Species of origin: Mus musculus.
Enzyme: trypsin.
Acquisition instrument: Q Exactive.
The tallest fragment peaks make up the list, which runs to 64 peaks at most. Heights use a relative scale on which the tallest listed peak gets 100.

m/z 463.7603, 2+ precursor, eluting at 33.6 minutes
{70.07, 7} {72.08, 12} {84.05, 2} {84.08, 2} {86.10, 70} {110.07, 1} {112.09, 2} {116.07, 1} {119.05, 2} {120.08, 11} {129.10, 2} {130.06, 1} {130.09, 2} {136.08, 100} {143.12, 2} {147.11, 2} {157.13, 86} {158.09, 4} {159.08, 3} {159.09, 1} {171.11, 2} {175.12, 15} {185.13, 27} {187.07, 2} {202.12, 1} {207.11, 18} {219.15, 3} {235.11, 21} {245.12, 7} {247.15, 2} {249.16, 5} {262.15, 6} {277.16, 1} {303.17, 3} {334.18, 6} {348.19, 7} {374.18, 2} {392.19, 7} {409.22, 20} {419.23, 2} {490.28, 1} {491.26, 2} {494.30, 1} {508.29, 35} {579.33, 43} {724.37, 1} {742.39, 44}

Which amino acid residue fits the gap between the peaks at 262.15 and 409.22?
Gap of 147.07 observed, consistent with residue mass 147.07 for phenylalanine (F).

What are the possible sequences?
ALYAVFSR
Chance of being right: 99%

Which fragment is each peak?
72.08 immonium V; 86.10 immonium L/I; 112.09 immonium R-NH3; 120.08 immonium F; 136.08 immonium Y; 143.12 internal-AV-CO; 157.13 a2; 158.09 y1-NH3; 171.11 internal-AV; 175.12 y1; 185.13 b2; 207.11 internal-YA-CO; 219.15 internal-VF-CO; 235.11 internal-YA; 245.12 y2-NH3; 247.15 internal-VF; 249.16 internal-LY-CO; 262.15 y2; 277.16 internal-LY; 334.18 internal-YAV; 348.19 b3; 392.19 y3-NH3; 409.22 y3; 419.23 b4; 490.28 y4-H2O; 491.26 y4-NH3; 508.29 y4; 579.33 y5; 724.37 y6-H2O; 742.39 y6

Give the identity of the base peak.
Ion immonium Y is the peak at m/z 136.08: the immonium ion of tyrosine.

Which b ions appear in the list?
b2, b3 and b4.

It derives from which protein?
Plexin-B2 (Plxnb2, B2RXS4), residues 293 to 300.